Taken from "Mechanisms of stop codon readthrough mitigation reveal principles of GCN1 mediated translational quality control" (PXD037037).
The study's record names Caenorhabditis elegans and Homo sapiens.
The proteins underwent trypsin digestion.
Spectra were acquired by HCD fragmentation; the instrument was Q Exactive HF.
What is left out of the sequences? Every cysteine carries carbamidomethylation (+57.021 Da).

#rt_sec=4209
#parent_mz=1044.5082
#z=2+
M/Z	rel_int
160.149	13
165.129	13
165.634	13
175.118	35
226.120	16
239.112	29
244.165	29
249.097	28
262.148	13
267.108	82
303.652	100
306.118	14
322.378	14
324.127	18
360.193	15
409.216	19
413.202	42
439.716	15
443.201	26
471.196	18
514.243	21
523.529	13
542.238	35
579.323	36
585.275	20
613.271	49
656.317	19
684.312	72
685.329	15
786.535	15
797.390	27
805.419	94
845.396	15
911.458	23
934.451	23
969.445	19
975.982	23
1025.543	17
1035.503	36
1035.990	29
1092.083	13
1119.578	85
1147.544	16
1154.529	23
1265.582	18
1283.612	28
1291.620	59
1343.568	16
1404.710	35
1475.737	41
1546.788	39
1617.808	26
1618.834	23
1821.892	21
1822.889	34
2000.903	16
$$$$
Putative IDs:
1. HEGFAAALGDGKEPEGIFSR - confident
Modifications: none | Cleavages seen: 15 of 19 | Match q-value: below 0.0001 | Organism: Homo sapiens
Fragment annotation: y1 = 175.118 | a2 = 239.112 | b2-18 = 249.097 | y2 = 262.148 | b2 = 267.108 | b3-18 = 306.118 | b3 = 324.127 | y3 = 409.216 | a4 = 443.201 | b4 = 471.196 | b5 = 542.238 | y5 = 579.323 | a6 = 585.275 | b6 = 613.271 | a7 = 656.317 | b7 = 684.312 | b8 = 797.390 | y7 = 805.419 | y18^2 = 911.458 | y8 = 934.451 | b10 = 969.445 | y19^2 = 975.982 | p-18^2 = 1035.503 | p-17^2 = 1035.990 | y10 = 1119.578 | b13-18 = 1265.582 | b13 = 1283.612 | y12 = 1291.620 | y13 = 1404.710 | y14 = 1475.737 | y15 = 1546.788 | y16 = 1617.808 | y18 = 1821.892 | y18 isotope = 1822.889